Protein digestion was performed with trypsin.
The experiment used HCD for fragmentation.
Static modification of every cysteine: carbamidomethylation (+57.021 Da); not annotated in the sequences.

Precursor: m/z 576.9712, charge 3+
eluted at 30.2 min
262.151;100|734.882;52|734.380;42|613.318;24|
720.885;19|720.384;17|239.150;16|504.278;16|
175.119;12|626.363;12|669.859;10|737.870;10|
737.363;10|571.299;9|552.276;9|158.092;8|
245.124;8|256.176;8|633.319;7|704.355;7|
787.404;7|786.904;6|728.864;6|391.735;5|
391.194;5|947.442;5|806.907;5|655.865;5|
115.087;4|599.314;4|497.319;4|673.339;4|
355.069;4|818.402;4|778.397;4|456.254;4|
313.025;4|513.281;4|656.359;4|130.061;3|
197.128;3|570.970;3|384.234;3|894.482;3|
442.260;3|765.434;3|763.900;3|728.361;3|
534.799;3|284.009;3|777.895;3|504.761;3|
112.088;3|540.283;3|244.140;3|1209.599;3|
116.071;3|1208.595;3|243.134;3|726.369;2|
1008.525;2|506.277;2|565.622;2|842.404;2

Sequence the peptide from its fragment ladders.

Precursor m/z 576.9712 at 3+ works out to 1727.892 Da neutral mass.

y ladder, starting at 19.018 for water plus a proton, read from the C-terminus:
y1 175.119: +156.101 = R
y2 262.151: +87.032 = S
y3 391.194: +129.043 = E
y4 504.278: +113.084 = L/I
y5 633.319: +129.041 = E
y6 704.355: +71.036 = A
y7 818.402: +114.047 = N
y8 947.442: +129.040 = E
End of the y ladder to MH+: 781.46 = a gap that this step does not resolve

Take a proton (1.007) as the start and read the b series from the N-terminus:
b2 256.176: +255.169 = possibly R + V
b3 384.234: +128.058 = Q
b4 497.319: +113.085 = L/I
b5 626.363: +129.044 = E

b 626.363 plus y 947.442 differs from the neutral mass plus two protons by 156.10 = R

Result: {255.169}QLERENAELESR, incomplete where a mass is shown. Each L may be isoleucine.

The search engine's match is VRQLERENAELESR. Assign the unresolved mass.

VR weighs 255.170, for the gap of 255.169.
The whole peptide comes to 1727.891 Da, against 1727.892 measured.

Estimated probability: 0.99
Marked peaks: 112.088 is immonium R-NH3; 158.092 is y(1)-NH3+; 175.119 is y(1)+; 239.150 is b(2)-NH3+; 243.134 is LE internal; 244.140 is y(2)-H2O+; 245.124 is y(2)-NH3+; 256.176 is b(2)+; 262.151 is y(2)+; 384.234 is b(3)+; 391.194 is y(3)+; 391.735 is b(6)++; 456.254 is b(7)++; 497.319 is b(4)+; 504.278 is y(4)+; 504.761 is b(8)-NH3++; 513.281 is b(8)++; 540.283 is b(9)-NH3++; 552.276 is y(9)++; 570.970 is prec-H2O+++; 571.299 is prec-NH3+++; 613.318 is b(10)++; 626.363 is b(5)+; 633.319 is y(5)+; 669.859 is b(11)++; 673.339 is y(11)++; 704.355 is y(6)+; 728.361 is y(12)-H2O++; 734.380 is b(12)++; 734.882 is b(12)++ iso1; 737.363 is y(12)++; 737.870 is y(12)++ iso1; 765.434 is b(6)-NH3+; 777.895 is b(13)++; 778.397 is b(13)++ iso1; 806.907 is y(13)-NH3++; 818.402 is y(7)+; 894.482 is b(7)-NH3+; 947.442 is y(8)+; 1008.525 is b(8)-NH3+; 1208.595 is b(10)-NH3+; 1209.599 is b(10)-NH3+ iso1